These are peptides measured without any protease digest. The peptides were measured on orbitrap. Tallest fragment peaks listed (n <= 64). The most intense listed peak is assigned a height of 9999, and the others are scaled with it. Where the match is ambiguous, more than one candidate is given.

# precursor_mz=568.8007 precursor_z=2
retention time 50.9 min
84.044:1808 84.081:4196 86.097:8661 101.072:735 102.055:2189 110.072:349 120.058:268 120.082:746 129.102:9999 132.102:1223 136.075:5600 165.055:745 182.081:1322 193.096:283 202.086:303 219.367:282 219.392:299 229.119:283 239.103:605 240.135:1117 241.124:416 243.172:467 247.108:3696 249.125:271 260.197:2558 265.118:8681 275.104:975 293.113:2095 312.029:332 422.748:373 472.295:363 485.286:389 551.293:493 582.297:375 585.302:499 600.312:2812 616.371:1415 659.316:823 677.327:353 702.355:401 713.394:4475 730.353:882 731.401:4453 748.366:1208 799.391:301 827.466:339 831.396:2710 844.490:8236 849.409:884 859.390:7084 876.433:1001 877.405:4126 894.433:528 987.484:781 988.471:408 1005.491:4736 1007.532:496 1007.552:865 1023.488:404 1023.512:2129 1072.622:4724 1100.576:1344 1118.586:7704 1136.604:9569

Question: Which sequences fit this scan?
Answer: EYLDRAEKL
Reliability: secure, 99%
Lower-ranked matches: n/a

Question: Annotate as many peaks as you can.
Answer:
imm(E-18)	84.044
imm(K-17)	84.081
imm(L/I)	86.097
a1	102.055
y1	132.102
imm(Y)	136.075
LD internal	229.119
y2-17	243.172
y2	260.197
a2	265.118
b2-18	275.104
b2	293.113
y7^2+	422.748
RAEK internal	485.286
y5	616.371
b5-18	659.316
b5	677.327
y6-18	713.394
b6-18	730.353
y6	731.401
b6	748.366
y7-17	827.466
y7	844.490
a7	849.409
b7-18	859.390
b7	877.405
b8-18	987.484
b8-17	988.471
b8	1005.491
y8	1007.552

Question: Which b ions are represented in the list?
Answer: b2, b5, b6, b7 and b8.

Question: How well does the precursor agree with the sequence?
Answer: Theory gives m/z 568.8009; the error is then -0.4 ppm.

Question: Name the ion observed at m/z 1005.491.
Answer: m/z 1005.491 corresponds to b8, i.e. the first 8 residues (EYLDRAEK), charge 1+.